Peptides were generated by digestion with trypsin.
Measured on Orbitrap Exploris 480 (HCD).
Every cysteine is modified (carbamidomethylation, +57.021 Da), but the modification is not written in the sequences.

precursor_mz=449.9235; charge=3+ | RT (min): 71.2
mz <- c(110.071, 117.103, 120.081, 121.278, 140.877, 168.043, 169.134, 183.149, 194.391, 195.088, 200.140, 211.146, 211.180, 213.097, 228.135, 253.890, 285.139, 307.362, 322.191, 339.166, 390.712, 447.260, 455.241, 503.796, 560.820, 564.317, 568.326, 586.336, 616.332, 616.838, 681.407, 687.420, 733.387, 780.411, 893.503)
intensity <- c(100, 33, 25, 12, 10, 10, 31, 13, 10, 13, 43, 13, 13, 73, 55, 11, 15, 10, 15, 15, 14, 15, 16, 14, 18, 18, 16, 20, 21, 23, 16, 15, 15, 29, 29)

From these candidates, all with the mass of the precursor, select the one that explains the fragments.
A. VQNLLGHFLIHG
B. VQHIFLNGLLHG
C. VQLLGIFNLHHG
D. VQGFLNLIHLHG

Selected: A, VQNLLGHFLIHG. Matched b and y ions by option: 10 for A, 4 for B, 4 for C and 4 for D.

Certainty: 0.99
Fragment assignments: immonium H = 110.07, immonium F = 120.08, y2-18 = 195.09, a2 = 200.14, y2 = 213.10, b2 = 228.14, y7(2+) = 390.71, y8(2+) = 447.26, LGHF internal = 455.24, y9(2+) = 503.80, y10(2+) = 560.82, b10(2+) = 568.33, y5 = 586.34, y11-17(2+) = 616.33, y11-17(2+)+i = 616.84, y7 = 780.41, y8 = 893.50